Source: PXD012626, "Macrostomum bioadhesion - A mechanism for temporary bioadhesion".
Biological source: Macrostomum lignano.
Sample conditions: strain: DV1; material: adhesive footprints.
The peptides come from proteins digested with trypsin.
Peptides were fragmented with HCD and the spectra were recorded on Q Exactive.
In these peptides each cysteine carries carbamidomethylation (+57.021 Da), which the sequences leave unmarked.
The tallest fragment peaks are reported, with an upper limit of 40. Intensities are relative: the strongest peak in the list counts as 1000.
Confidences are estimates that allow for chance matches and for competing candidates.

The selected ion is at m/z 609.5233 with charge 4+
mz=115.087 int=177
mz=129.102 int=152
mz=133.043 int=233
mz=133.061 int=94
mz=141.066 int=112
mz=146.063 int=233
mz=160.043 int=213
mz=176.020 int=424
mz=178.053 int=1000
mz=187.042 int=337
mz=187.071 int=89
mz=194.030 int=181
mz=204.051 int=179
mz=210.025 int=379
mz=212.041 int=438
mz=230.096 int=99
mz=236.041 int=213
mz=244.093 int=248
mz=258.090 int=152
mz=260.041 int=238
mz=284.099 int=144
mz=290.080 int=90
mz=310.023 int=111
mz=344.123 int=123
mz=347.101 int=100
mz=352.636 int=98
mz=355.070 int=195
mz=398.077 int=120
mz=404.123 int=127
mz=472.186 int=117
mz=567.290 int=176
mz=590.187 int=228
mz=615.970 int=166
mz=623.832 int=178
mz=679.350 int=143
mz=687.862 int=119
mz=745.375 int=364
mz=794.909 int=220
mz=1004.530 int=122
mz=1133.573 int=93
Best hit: ADCENPCVDQIEANVCRKEK (high)
Mods: only the fixed ones; Calculated monoisotopic mass: 2434.0675 Da; Precursor error: -1.4 ppm; Share of listed intensity explained: 32%; Bond coverage: 9 of 19; Observed mass: 2434.064 Da
Matched peaks: y1-18 129.10; immonium C(cam) 133.04; b2 187.07; b3 347.10; internal-CEN 404.12; internal-PCVD 472.19; y9^2+ 567.29; b5 590.19; y15^3+ 615.97; y10^2+ 623.83; y11-17^2+ 679.35; y11^2+ 687.86; y12^2+ 745.38; y13^2+ 794.91; y8 1004.53; y9 1133.57